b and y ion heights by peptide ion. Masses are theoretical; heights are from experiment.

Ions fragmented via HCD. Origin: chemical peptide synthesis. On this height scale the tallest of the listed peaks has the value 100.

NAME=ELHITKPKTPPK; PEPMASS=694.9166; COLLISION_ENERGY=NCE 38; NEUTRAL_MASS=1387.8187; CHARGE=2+
m=147.113 h=12 = y1
m=244.166 h=47 = y2
m=341.218 h=100 = y3
m=380.193 h=91 = b3
m=442.266 h=11 = y4
m=493.277 h=14 = b4
m=573.853 h=11 = y10 2+
m=594.325 h=4 = b5
m=667.414 h=21 = y6
m=795.509 h=3 = y7
m=896.556 h=19 = y8
m=1009.640 h=9 = y9

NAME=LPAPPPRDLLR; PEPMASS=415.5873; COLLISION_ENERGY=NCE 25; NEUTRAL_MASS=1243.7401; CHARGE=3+
m=175.119 h=2 = y1
m=211.144 h=6 = b2
m=282.181 h=2 = b3
m=385.238 h=1 = y6 2+
m=401.287 h=3 = y3
m=433.764 h=8 = y7 2+
m=479.279 h=1 = b9 2+
m=482.290 h=100 = y8 2+
m=516.314 h=1 = y4
m=517.809 h=67 = y9 2+
m=566.335 h=78 = y10 2+
m=769.468 h=1 = y6
m=866.521 h=1 = y7
m=957.552 h=1 = b9

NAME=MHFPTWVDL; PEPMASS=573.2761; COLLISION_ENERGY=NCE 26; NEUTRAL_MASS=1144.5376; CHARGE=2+
m=132.102 h=100 = y1
m=247.129 h=97 = y2
m=269.107 h=11 = b2
m=400.681 h=18 = b6 2+
m=416.175 h=27 = b3
m=450.215 h=10 = b7 2+
m=614.276 h=16 = b5
m=800.355 h=67 = b6
m=899.423 h=81 = b7

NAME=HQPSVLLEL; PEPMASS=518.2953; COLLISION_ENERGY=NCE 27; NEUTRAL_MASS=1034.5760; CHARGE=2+
m=132.102 h=32 = y1
m=261.145 h=15 = y2
m=266.125 h=23 = b2
m=331.685 h=20 = b6 2+
m=374.229 h=7 = y3
m=388.227 h=7 = b7 2+
m=452.748 h=7 = b8 2+
m=549.278 h=28 = b5
m=662.362 h=100 = b6
m=775.446 h=68 = b7
m=904.489 h=35 = b8

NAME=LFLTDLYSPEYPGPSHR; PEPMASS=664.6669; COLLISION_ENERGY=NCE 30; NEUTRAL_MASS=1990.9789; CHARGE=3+
m=175.119 h=14 = y1
m=248.635 h=2 = y4 2+
m=261.160 h=54 = b2
m=325.672 h=39 = y6 2+
m=374.244 h=7 = b3
m=407.204 h=10 = y7 2+
m=475.292 h=3 = b4
m=496.263 h=11 = y4
m=520.251 h=32 = y9 2+
m=553.284 h=15 = y5
m=563.767 h=12 = y10 2+
m=590.318 h=6 = b5
m=645.299 h=6 = y11 2+
m=650.337 h=100 = y6
m=701.841 h=3 = y12 2+
m=703.403 h=5 = b6
m=759.355 h=7 = y13 2+
m=809.878 h=12 = y14 2+
m=813.400 h=21 = y7
m=866.420 h=16 = y15 2+
m=939.955 h=7 = y16 2+
m=942.443 h=5 = y8
m=1039.496 h=44 = y9
m=1126.528 h=27 = y10
m=1179.593 h=4 = b10
m=1289.591 h=10 = y11

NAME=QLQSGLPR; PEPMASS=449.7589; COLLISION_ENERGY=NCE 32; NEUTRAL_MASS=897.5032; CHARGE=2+
m=175.119 h=9 = y1
m=242.150 h=14 = b2
m=265.158 h=1 = y5 2+
m=272.172 h=46 = y2
m=329.188 h=1 = y6 2+
m=370.208 h=4 = b3
m=385.256 h=7 = y3
m=442.277 h=39 = y4
m=529.309 h=100 = y5
m=627.346 h=1 = b6
m=657.368 h=96 = y6
m=770.452 h=12 = y7

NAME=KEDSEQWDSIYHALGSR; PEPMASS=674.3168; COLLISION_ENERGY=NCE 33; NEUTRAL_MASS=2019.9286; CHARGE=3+
m=175.119 h=19 = y1
m=187.090 h=3 = b3 2+
m=258.145 h=10 = b2
m=262.151 h=3 = y2
m=319.172 h=27 = y3
m=320.680 h=46 = y6 2+
m=373.172 h=14 = b3
m=402.212 h=21 = y7 2+
m=432.257 h=50 = y4
m=502.270 h=19 = y9 2+
m=503.294 h=100 = y5
m=509.709 h=2 = b8 2+
m=553.225 h=7 = b9 2+
m=559.783 h=5 = y10 2+
m=589.246 h=12 = b5
m=640.353 h=99 = y6
m=652.823 h=8 = y11 2+
m=716.852 h=5 = y12 2+
m=717.305 h=23 = b6
m=759.828 h=6 = b12 2+
m=781.373 h=4 = y13 2+
m=803.416 h=92 = y7
m=824.889 h=7 = y14 2+
m=882.403 h=10 = y15 2+
m=903.384 h=7 = b7
m=916.500 h=13 = y8
m=946.924 h=8 = y16 2+
m=1003.532 h=31 = y9
m=1018.411 h=12 = b8
m=1105.443 h=18 = b9
m=1118.559 h=32 = y10
m=1218.527 h=12 = b10
m=1304.638 h=22 = y11
m=1381.591 h=9 = b11
m=1432.697 h=4 = y12

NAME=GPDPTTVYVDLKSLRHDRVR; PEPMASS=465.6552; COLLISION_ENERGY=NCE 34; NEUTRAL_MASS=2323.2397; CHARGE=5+
m=155.081 h=18 = b2
m=175.119 h=49 = y1
m=215.648 h=10 = y3 2+
m=270.108 h=33 = b3
m=274.187 h=8 = y2
m=389.567 h=11 = y9 3+
m=427.262 h=85 = y10 3+
m=430.288 h=33 = y3
m=465.604 h=100 = y11 3+
m=468.209 h=7 = b5
m=476.283 h=5 = y7 2+
m=498.627 h=79 = y12 3+
m=519.799 h=61 = y8 2+
m=552.981 h=80 = y13 3+
m=569.257 h=23 = b6
m=583.847 h=28 = y9 2+
m=586.004 h=12 = y14 3+
m=619.687 h=5 = y15 3+
m=640.389 h=27 = y10 2+
m=653.369 h=8 = y16 3+
m=668.325 h=4 = b7
m=697.902 h=49 = y11 2+
m=747.437 h=20 = y12 2+
m=828.968 h=17 = y13 2+

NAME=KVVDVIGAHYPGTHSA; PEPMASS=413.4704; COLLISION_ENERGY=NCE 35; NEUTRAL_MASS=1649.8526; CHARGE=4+
m=177.087 h=15 = y2
m=228.171 h=9 = b2
m=285.138 h=5 = y6 2+
m=327.239 h=30 = b3
m=333.154 h=5 = y10 3+
m=415.194 h=6 = y4
m=435.199 h=27 = y8 2+
m=442.266 h=94 = b4
m=470.717 h=4 = y9 2+
m=472.215 h=11 = y5
m=499.228 h=60 = y10 2+
m=541.334 h=100 = b5
m=555.770 h=11 = y11 2+
m=569.268 h=99 = y6
m=732.331 h=31 = y7
m=869.390 h=2 = y8